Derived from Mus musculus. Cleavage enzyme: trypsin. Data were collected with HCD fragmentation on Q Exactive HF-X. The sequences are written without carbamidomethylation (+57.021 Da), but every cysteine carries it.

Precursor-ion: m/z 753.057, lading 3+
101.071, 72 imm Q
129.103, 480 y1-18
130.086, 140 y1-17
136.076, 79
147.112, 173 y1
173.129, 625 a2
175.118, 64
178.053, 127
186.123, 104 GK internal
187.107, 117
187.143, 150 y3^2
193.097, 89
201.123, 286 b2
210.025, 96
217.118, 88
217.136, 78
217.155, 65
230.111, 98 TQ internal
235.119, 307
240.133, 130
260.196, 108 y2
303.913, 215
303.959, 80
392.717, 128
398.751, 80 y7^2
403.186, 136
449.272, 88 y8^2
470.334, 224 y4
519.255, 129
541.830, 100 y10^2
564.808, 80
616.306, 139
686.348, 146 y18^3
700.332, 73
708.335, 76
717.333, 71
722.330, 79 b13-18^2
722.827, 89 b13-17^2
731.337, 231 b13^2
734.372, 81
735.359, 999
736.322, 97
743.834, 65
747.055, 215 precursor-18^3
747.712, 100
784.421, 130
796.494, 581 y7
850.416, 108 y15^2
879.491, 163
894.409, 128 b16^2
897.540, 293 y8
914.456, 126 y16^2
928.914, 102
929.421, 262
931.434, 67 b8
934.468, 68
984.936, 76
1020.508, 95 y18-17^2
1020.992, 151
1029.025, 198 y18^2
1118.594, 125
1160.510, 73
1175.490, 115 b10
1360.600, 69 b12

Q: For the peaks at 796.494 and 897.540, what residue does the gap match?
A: The two peaks differ by 101.046; this matches threonine (T), residue mass 101.048.

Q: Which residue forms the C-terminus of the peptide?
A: Lysine, symbol K.

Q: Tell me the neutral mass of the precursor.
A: Result 2256.149 Da; calc: (m/z − 1.00728) × 3.

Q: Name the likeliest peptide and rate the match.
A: SITQKDEEEDGKTPTQPLLK
Chance of being right: 99%
Runners-up: none close